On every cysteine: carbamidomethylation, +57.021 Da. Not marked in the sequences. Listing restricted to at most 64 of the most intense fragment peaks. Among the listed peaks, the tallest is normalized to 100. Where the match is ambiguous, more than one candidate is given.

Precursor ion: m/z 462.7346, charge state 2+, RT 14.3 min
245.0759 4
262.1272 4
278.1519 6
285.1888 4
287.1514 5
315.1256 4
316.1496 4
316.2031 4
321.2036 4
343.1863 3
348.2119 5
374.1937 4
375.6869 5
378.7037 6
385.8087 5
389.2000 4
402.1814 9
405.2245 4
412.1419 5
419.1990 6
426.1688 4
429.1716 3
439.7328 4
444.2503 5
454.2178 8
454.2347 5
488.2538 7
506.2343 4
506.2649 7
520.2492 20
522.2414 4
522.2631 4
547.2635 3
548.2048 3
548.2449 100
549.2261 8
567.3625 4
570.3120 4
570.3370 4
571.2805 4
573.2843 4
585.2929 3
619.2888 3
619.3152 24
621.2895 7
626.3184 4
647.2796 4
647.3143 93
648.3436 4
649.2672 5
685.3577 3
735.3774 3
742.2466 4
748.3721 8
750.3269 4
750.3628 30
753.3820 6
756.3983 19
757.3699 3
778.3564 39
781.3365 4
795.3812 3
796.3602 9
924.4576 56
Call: FRDEVMK
Estimated probability: 0.99
Also possible: none
Formula: C40H65N11O12S
Theoretical neutral mass: 923.4535 Da
Error: +1.3 ppm
Backbone bonds with an ion: 6 of 6
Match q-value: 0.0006
Protein: Bifunctional uridylyltransferase/uridylyl-removing enzyme (glnD, B8GWX0)
Residues: 199-205
Precursor neutral mass: 923.455 Da
Ion assignments:
245.0759 4 internal-DE
262.1272 4 n/a
278.1519 6 y2
285.1888 4 n/a
287.1514 5 b2-NH3
315.1256 4 n/a
316.1496 4 n/a
316.2031 4 n/a
321.2036 4 n/a
343.1863 3 n/a
348.2119 5 n/a
374.1937 4 n/a
375.6869 5 n/a
378.7037 6 n/a
385.8087 5 n/a
389.2000 4 y6++
402.1814 9 b3-NH3
405.2245 4 n/a
412.1419 5 n/a
419.1990 6 b3
426.1688 4 n/a
429.1716 3 n/a
439.7328 4 n/a
444.2503 5 n/a
454.2178 8 precursor-NH3++
454.2347 5 n/a
488.2538 7 y4-H2O
506.2343 4 n/a
506.2649 7 y4
520.2492 20 a4
522.2414 4 n/a
522.2631 4 n/a
547.2635 3 n/a
548.2048 3 n/a
548.2449 100 b4
549.2261 8 n/a
567.3625 4 n/a
570.3120 4 n/a
570.3370 4 n/a
571.2805 4 n/a
573.2843 4 n/a
585.2929 3 n/a
619.2888 3 n/a
619.3152 24 a5
621.2895 7 y5
626.3184 4 n/a
647.2796 4 n/a
647.3143 93 b5
648.3436 4 n/a
649.2672 5 n/a
685.3577 3 n/a
735.3774 3 n/a
742.2466 4 n/a
748.3721 8 n/a
750.3269 4 n/a
750.3628 30 a6
753.3820 6 n/a
756.3983 19 n/a
757.3699 3 n/a
778.3564 39 b6
781.3365 4 n/a
795.3812 3 n/a
796.3602 9 n/a
924.4576 56 precursor

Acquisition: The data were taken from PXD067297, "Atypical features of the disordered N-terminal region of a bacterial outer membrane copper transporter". The sample derives from Caulobacter vibrioides NA1000. Sample details: strain: NA1000; medium: PYE. Digested with trypsin. Data acquired on timsTOF Pro.